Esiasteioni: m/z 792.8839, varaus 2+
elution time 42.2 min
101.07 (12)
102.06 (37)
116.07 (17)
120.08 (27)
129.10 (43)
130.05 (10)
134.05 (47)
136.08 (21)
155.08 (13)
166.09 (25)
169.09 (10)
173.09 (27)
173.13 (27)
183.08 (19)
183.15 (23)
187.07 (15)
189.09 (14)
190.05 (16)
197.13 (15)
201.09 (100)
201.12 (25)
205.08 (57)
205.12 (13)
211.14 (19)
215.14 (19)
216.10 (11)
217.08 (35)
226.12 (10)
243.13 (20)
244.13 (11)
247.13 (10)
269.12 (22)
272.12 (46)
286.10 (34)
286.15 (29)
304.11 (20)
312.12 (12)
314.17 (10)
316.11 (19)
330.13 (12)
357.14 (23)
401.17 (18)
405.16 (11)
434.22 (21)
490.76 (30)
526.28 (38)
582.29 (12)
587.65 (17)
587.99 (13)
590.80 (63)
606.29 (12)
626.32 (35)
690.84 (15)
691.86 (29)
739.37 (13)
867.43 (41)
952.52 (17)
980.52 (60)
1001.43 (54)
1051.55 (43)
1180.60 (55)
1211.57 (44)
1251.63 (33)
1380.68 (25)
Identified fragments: 134.05 -> y1 +D, 205.08 -> y2 +A, 405.16 -> y4 +AE, 286.15 -> b2 +ER, 739.37 -> b6, 867.43 -> b7 +Q, 434.22 -> b7++, 980.52 -> b8 +I, 490.76 -> b8++, 1051.55 -> b9 +A, 526.28 -> b9++, 1180.60 -> b10 +E, 590.80 -> b10++, 1251.63 -> b11 +A, 626.32 -> b11++, 1380.68 -> b12 +E, 690.84 -> b12++, 187.07 -> y2-H2O, 316.11 -> y3-H2O, 269.12 -> b2-NH3, 582.29 -> b10-NH3++, 102.06 -> a1, 952.52 -> a8, 173.09 -> int AE-CO, 183.08 -> int AE-H2O, 183.15 -> int PL-CO, 201.09 -> int AE, 211.14 -> int PL, 272.12 -> int AEA, 312.12 -> int EAE-H2O, 314.17 -> int IAE, 330.13 -> int EAE, 401.17 -> int AEAE, 101.07 -> Imm-Q
Candidate peptides:
#1 ERPLNEQIAEAEAD [almost certain]
PTMs: none
Elemental formula: C65H105N19O27
Monoisotopic mass: 1583.7427 Da
Explained intensity: 62%
Cleavages seen: 9 of 13
From protein: Secretogranin-3 (Scg3, P47867)
Observed mass: 1583.753 Da
Order not shown by the fragments: E1-R2, P3-E6

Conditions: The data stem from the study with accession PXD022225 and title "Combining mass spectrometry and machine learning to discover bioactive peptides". Organism of origin: Mus musculus. Peptidome map of seven metabolically active mouse tissues (liver, muscle, ileum, brain, pancreas, epididymal and subcutaneous fat) from four diabetes-research mouse groups: leptin receptor-deficient db/db versus db/+ on C57BL/KS, and C57BL/6J on low-fat versus high-fat diet, with 12 animals per group. The data were used to train a machine learning model that ranks candidate bioactive peptides, some of which were then tested for function. Sample conditions: material: brain; strain: C57BL/KS; genotype: Lepr db/+; health: lean control; time: age 15 weeks. The peptides were measured without protease digestion. The fragments were produced by HCD.